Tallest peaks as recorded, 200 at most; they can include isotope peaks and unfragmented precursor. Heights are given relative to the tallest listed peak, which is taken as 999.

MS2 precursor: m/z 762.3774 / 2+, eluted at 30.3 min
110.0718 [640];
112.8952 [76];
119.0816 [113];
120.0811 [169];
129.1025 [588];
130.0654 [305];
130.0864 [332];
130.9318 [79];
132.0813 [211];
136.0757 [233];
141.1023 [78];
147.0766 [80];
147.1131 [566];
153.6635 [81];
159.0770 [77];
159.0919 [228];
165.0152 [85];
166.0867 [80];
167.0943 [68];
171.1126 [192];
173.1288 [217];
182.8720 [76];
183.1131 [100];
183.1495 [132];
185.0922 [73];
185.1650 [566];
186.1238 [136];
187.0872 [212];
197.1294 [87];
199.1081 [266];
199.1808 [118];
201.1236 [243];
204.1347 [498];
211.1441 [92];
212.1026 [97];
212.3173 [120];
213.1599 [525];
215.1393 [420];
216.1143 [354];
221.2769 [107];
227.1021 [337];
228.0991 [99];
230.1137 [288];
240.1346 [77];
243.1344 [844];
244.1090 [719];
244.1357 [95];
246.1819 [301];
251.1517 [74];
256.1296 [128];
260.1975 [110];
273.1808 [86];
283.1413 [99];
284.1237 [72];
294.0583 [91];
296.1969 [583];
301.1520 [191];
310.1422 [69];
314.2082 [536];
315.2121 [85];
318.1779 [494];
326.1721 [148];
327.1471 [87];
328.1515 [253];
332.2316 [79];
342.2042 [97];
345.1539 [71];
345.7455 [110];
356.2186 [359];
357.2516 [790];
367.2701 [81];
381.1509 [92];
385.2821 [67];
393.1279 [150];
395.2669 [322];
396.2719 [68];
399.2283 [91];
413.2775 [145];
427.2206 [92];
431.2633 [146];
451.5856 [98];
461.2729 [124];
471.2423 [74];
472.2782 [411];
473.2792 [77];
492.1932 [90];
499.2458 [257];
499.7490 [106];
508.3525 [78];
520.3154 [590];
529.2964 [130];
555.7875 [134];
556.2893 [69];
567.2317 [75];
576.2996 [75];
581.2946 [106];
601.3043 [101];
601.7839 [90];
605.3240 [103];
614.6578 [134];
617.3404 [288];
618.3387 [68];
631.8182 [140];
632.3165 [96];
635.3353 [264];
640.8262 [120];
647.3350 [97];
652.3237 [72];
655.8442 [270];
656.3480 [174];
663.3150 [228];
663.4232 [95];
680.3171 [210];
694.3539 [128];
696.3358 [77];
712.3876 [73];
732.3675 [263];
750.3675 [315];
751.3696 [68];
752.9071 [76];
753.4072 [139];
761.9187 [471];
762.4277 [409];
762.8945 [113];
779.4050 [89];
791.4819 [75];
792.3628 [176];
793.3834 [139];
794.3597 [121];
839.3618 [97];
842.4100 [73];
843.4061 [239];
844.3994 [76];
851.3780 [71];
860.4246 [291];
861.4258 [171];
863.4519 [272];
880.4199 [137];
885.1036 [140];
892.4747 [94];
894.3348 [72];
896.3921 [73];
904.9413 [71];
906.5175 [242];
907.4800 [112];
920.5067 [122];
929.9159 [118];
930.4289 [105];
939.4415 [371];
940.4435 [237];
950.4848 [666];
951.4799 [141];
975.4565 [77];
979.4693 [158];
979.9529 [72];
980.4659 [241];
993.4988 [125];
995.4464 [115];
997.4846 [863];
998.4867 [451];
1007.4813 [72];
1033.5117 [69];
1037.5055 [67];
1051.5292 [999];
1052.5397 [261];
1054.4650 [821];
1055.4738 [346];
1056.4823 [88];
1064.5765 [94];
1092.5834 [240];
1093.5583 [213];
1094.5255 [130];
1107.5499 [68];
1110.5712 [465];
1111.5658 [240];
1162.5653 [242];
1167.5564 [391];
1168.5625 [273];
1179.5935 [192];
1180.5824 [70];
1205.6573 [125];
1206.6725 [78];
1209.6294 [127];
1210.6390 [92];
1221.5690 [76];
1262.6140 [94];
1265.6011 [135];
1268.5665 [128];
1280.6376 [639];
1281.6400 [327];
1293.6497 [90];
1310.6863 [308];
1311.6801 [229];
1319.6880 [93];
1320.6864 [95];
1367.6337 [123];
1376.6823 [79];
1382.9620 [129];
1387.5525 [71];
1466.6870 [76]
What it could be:
* GWTQTSLDDYPIK 0.90
Calculated mass: 1522.7304 Da; Error: +6.5 ppm; Cleavages seen: 11 of 12; Protein: Hexokinase-2 (HXK2, P04807); Residues: 440-452
Interpreted peaks: y1-H2O = 129.1025, y1-NH3 = 130.0864, Y immonium = 136.0757, y1 = 147.1131, W immonium = 159.0919, a2 = 216.1143, b2 = 244.1090, y2 = 260.1975, b3-H2O = 327.1471, b3 = 345.1539, y3 = 357.2516, y4 = 520.3154, y10-H2O++ = 581.2946, y11-H2O++ = 631.8182, y11-H2O++ 13C = 632.3165, y5 = 635.3353, y11++ = 640.8262, y6 = 750.3675, y6 13C = 751.3696, y7 = 863.4519, y8 = 950.4848, y8 13C = 951.4799, y9-H2O = 1033.5117, y9 = 1051.5292, y9 13C = 1052.5397, y10-NH3 = 1162.5653, y10 = 1179.5935, y11 = 1280.6376, y11 13C = 1281.6400

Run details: Material from Saccharomyces cerevisiae was analysed. The sample: material: affinity-purified protein complexes from cell lysate; medium: YPD rich medium; time: grown to OD600 1.0; extract: anti-FLAG or IgG bead affinity purification, on-bead trypsin digest. Digestion of the proteins employed trypsin. Spectra were recorded on Q Exactive HF using HCD fragmentation.